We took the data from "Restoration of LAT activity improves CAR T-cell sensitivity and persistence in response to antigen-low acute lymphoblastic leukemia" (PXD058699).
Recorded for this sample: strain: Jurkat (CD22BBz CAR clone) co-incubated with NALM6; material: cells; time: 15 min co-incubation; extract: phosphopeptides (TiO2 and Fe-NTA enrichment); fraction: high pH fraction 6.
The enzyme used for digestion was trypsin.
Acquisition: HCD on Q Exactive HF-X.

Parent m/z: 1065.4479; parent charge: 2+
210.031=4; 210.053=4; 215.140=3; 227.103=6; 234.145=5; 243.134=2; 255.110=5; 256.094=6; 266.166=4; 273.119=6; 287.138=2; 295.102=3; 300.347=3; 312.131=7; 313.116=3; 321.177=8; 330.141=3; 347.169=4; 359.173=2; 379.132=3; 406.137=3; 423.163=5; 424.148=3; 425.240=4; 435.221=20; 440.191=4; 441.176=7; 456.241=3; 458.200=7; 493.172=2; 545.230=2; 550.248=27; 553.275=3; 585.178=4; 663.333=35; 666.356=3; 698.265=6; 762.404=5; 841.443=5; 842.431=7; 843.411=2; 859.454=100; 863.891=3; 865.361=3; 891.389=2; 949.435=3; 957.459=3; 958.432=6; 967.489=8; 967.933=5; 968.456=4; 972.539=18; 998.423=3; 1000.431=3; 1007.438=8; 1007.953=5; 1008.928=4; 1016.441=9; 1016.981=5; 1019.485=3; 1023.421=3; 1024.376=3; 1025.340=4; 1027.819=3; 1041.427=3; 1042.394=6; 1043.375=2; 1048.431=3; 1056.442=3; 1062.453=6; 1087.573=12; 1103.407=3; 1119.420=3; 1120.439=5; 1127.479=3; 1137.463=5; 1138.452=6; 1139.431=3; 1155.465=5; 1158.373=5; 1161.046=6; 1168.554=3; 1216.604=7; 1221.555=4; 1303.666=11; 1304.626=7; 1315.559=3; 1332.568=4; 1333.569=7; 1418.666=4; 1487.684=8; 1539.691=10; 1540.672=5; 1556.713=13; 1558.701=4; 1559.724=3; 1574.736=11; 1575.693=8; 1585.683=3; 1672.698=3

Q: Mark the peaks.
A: 234.145 [y2]; 321.177 [y3]; 435.221 [y4]; 550.248 [y5]; 663.333 [y6]; 762.404 [y7]; 859.454 [y8]; 972.539 [y9]; 1087.573 [y10]; 1216.604 [y11]; 1418.666 [y13]; 1672.698 [y15]; 273.119 [b3]; 330.141 [b4]; 458.200 [b5]; 545.230 [b6]; 841.443 [y8-H2O]; 842.431 [y8-NH3]; 1487.684 [y14-H3PO4]; 255.110 [b3-H2O]; 256.094 [b3-NH3]; 312.131 [b4-H2O]; 313.116 [b4-NH3]; 440.191 [b5-H2O]; 441.176 [b5-NH3]; 1056.442 [p-H2O++]; 287.138 [internal TGQ]; 425.240 [internal DLPV]

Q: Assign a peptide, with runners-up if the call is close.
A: NGTGQSS[Phospho]DSEDLPVLDNSSK
How sure: 0.95

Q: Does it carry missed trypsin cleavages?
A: No missed cleavages.

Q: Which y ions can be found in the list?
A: y2, y3, y4, y5, y6, y7, y8, y9, y10, y11, y13 and y15.